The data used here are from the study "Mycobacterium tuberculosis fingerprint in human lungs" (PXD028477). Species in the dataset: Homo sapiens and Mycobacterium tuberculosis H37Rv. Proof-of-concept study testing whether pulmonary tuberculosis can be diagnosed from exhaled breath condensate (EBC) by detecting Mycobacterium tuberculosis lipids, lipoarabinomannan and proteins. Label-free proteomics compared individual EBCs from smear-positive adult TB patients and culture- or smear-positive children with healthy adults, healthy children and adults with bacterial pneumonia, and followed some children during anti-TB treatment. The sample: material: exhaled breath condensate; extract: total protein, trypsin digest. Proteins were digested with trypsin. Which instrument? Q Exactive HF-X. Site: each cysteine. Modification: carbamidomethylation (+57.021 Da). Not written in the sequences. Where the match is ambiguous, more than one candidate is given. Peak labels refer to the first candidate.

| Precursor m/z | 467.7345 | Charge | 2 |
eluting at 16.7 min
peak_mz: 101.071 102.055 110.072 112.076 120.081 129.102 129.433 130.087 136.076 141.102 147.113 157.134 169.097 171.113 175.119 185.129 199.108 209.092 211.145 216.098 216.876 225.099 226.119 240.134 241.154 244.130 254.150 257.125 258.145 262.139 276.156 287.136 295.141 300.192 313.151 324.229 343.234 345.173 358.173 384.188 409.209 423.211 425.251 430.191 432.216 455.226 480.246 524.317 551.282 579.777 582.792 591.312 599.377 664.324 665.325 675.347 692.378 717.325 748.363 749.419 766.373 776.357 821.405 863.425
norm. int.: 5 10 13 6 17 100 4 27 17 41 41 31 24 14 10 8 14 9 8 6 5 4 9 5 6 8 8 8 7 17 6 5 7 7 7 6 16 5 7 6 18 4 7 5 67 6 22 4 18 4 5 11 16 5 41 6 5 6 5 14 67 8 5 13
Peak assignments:
m/z 129.102: y1-18
m/z 766.373: y7
m/z 432.216: y8(2+)
m/z 147.113: y1
m/z 141.102: a2
m/z 665.325: y6
m/z 130.087: y1-17
m/z 169.097: b2
m/z 480.246: y4
m/z 551.282: y5
m/z 409.209: y3
m/z 262.139: y2
m/z 120.081: F immonium
m/z 171.113: int. PT-28
m/z 199.108: int. PT
m/z 863.425: y8
m/z 257.125: int. NAA
m/z 244.130: y2-18
m/z 313.151: int. PTN
m/z 358.173: int. TNAA
m/z 295.141: int. PTN-18
m/z 455.226: b5
m/z 216.098: int. TN
m/z 384.188: b4
m/z 748.363: y7-18
m/z 287.136: int. TNA
m/z 423.211: y8-18(2+)
ID: APTNAAFDK, almost certain
Modifications: none
Molecular formula: C41H63N11O14
Explained intensity: 66%
Bonds covered: 8 of 8
Protein: Cell surface glycolipoprotein MPT83 (mpt83, P9WNF3)
Residues: 126-134
Cleavage: one end was not made by the enzyme
Order taken from the database: none